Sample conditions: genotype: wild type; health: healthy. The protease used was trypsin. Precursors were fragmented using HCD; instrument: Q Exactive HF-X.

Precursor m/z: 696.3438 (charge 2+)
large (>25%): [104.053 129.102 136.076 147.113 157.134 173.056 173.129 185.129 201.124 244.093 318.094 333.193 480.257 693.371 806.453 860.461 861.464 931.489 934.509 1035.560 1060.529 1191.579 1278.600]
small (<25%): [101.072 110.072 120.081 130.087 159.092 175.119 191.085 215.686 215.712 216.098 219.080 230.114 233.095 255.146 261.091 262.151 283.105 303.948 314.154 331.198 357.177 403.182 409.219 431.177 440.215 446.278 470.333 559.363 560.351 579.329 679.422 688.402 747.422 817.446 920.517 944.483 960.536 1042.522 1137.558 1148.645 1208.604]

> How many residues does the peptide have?
A total of 11 residues.

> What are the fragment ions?
147.113 = y1 +K, 333.193 = y2 +W, 446.278 = y3 +L, 559.363 = y4 +L, 688.402 = y5 +E, 817.446 = y6 +E, 409.219 = y6 2+, 931.489 = y7 +N, 1060.529 = y8 +E, 1191.579 = y9 +M, 1278.600 = y10 +S, 201.124 = b2 +LS, 129.102 = y1-H2O, 130.087 = y1-NH3, 1042.522 = y8-H2O, 314.154 = b3-H2O, 173.129 = a2, 104.053 = imm. M, 159.092 = imm. W

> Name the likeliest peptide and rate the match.
LSMENEELLWK
ID confidence: 90%

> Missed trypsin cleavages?
No.

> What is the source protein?
Microtubule-associated tumor suppressor 1 homolog (Mtus1, Q5HZI1), residues 1163 to 1173.

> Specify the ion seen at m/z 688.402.
m/z 688.402 is identified as y5, representing the last 5 residues (ELLWK), charge 1+.